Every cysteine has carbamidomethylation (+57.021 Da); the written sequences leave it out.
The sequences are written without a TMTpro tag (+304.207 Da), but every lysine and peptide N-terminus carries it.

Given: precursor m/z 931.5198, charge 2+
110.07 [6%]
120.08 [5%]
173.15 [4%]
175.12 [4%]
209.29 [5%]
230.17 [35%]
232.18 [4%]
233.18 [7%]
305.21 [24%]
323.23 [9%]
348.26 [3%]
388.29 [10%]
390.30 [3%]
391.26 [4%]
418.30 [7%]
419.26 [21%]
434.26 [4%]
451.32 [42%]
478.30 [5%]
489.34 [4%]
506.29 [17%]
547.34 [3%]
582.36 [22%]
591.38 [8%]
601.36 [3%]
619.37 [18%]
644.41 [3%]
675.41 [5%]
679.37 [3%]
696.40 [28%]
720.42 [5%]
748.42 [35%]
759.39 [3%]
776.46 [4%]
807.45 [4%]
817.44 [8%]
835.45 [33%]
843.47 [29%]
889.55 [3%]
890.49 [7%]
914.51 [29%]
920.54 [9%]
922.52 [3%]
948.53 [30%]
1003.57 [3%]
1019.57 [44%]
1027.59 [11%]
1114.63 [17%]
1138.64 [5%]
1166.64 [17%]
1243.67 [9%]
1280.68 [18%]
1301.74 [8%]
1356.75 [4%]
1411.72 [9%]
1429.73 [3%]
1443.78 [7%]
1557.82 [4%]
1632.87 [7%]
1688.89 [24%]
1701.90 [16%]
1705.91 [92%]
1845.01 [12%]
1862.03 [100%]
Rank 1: NSLESLAFNMK, confident
Mass error: -0.8 ppm
Share of listed intensity explained: 68%
Cleavages seen: 10 of 10
From protein: Heat shock cognate 71 kDa protein-like (LOC103059585, A0A9F2WEE5)
Species: Python bivittatus
Observed mass: 1861.025 Da
Order not shown by the fragments: none
Fragment assignments: 451.32 -> y1, 582.36 -> y2, 696.40 -> y3, 843.47 -> y4, 914.51 -> y5, 1027.59 -> y6, 1114.63 -> y7, 1243.67 -> y8, 1356.75 -> y9, 1443.78 -> y10, 419.26 -> b1, 506.29 -> b2, 619.37 -> b3, 748.42 -> b4, 835.45 -> b5, 948.53 -> b6, 1019.57 -> b7, 1166.64 -> b8, 1280.68 -> b9, 1411.72 -> b10, 679.37 -> y3-NH3, 601.36 -> b3-H2O, 817.44 -> b5-H2O, 391.26 -> a1, 478.30 -> a2, 591.38 -> a3, 720.42 -> a4, 807.45 -> a5, 920.54 -> a6, 1138.64 -> a8, 922.52 -> parent-H2O++, 1862.03 -> parent, 120.08 -> F immonium, 305.21 -> cleaved tag

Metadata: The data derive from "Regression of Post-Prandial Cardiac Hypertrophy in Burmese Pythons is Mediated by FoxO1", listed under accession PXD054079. In terms of species, the sample is from Python bivittatus. Sample conditions: material: heart ventricle tissue; mixed: pooled feeding timepoints (TMT multiplex). Proteolysis: trypsin. MS instrument: Q Exactive HF-X. Fragments with a clear isotope pattern were recalculated as singly charged ions.